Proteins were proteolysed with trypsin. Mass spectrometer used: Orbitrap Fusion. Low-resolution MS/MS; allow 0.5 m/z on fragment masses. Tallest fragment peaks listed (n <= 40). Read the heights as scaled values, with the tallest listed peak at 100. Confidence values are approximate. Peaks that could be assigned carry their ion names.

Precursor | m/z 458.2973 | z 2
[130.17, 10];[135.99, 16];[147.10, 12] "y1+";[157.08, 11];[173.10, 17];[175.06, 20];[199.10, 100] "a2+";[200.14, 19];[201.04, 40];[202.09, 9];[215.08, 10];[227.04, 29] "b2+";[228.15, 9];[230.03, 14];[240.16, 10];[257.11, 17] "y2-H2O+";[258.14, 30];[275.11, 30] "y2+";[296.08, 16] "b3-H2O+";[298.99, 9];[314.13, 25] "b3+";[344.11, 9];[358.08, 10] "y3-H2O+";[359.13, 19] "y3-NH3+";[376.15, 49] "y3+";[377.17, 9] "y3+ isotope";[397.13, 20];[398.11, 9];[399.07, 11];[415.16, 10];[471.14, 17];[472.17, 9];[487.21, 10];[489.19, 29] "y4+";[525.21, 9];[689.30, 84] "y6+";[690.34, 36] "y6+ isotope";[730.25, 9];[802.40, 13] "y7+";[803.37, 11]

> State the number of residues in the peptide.
It contains 8 residues.

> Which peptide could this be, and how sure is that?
{"IISILTQK": "99%"}